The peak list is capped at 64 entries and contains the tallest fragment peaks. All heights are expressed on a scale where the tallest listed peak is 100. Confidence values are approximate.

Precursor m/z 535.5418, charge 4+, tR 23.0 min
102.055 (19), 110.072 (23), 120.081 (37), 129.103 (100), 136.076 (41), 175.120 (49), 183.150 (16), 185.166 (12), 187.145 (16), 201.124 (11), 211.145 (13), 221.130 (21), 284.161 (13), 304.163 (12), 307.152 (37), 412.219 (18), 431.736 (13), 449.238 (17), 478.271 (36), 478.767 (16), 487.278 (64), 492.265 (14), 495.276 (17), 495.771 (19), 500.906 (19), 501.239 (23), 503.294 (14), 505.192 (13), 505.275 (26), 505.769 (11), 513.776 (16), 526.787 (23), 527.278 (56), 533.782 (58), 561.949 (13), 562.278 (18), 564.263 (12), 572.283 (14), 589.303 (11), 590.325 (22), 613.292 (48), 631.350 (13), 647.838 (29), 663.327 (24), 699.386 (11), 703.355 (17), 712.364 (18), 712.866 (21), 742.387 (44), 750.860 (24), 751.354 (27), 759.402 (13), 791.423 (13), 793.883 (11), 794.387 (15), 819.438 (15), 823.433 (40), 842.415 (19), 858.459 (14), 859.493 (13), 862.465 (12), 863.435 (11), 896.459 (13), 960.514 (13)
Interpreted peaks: y1 175.120 | y3 449.238 | y4 564.263 | y5 663.327 | y6 791.423 | y7 862.465 | y7^2+ 431.736 | y8^2+ 505.275 | y9^2+ 533.782 | y10^2+ 590.325 | y11^2+ 647.838 | y12^2+ 712.364 | y13^2+ 793.883 | y14^2+ 842.415 | y14^3+ 561.949 | b8 960.514 | y12-18^2+ 703.355 | int PYED 505.192 | immonium E 102.055 | immonium H 110.072 | immonium F 120.081 | immonium Y 136.076 | y14^3+ M+1 562.278 | y12^2+ M+1 712.866 | y13^2+ M+1 794.387
First choice: LKTLPYEDLGFAKVDHHR
ID confidence: 0.99
Mods: none; Theoretical neutral mass: 2138.1273 Da; Precursor mass error: +5.1 ppm; Backbone bonds with an ion: 13 of 17; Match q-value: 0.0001; Measured neutral mass: 2138.138 Da

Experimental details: Source organism: Desulfofundulus sp. TPOSR. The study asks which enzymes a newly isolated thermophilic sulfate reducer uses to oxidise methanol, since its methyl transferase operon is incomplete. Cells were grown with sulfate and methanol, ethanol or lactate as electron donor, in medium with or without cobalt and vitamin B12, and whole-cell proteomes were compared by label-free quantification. For digestion, trypsin was used. Peptides were fragmented with HCD and the spectra were recorded on Orbitrap Exploris 480.